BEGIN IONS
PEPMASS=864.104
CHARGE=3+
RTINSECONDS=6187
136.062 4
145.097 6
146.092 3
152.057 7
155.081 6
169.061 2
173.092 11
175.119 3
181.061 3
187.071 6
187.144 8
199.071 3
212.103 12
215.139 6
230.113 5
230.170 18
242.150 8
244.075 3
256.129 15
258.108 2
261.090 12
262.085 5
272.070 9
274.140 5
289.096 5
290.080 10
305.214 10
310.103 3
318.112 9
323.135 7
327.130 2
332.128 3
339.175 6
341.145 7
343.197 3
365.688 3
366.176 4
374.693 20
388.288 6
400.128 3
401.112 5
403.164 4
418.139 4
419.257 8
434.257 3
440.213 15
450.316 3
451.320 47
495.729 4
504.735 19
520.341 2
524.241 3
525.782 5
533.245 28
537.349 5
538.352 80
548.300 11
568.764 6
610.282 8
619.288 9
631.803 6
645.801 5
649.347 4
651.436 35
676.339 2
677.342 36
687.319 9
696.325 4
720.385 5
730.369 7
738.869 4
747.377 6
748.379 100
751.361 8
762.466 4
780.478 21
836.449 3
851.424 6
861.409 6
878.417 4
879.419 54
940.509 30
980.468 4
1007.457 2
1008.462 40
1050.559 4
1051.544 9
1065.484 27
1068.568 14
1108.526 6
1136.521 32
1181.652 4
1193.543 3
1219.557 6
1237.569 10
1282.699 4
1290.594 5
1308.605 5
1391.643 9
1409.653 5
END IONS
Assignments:
145.097,AT-CO internal
155.081,AT-H2O internal
169.061,EG-H2O internal
173.092,AT internal
187.071,EG internal
187.144,TL-CO internal
212.103,GAT-H2O internal
215.139,TL internal
230.113,GAT internal
242.150,LQ internal
256.129,TAT-H2O internal
258.108,EGA internal
261.090,ME internal
262.085,C(+57.02)E-CO internal
272.070,C(+57.02)E-H2O internal
274.140,TAT internal
289.096,QC(+57.02) internal
290.080,C(+57.02)E internal
305.214,cleaved tag
318.112,MEG internal
332.128,EAM internal
343.197,TLQ internal
400.128,QC(+57.02)E-H2O internal
403.164,C(+57.02)EL internal
418.139,QC(+57.02)E internal
419.257,b1
451.320,y1
520.341,y2-H2O
525.782,y6-H2O++
538.352,y2
548.300,b2
649.347,a3
651.436,y3
677.342,b3
720.385,a4
730.369,b4-H2O
748.379,b4
762.466,y4-H2O
780.478,y4
851.424,a5
861.409,b5-H2O
879.419,b5
940.509,y5
980.468,a6
1008.462,b6
1050.559,y6-H2O
1051.544,y6-NH3
1065.484,b7
1068.568,y6
1108.526,a8
1136.521,b8
1181.652,y7
1219.557,b9-H2O
1237.569,b9
1282.699,y8
1290.594,b10-H2O
1308.605,b10
1391.643,b11-H2O
1409.653,b11
Sequence: (+304.21)-NEEAMEGATATLQC(+57.02)ELSK(+304.21) (very strong)
PTMs: a TMTpro tag on the N-terminus, carbamidomethylation on C14 and a TMTpro tag on K18 | Molecular formula: C95[13C]14H182N24[15N]4O39S2 | Calculated monoisotopic mass: 2589.2911 Da | Backbone bonds with an ion: 17 of 17

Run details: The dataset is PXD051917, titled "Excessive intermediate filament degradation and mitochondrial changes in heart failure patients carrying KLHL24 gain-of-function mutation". The origin of the sample is Homo sapiens. The protein sample was treated with trypsin for digestion. Tandem mass spectra were obtained on Orbitrap Exploris 480 by means of HCD fragmentation.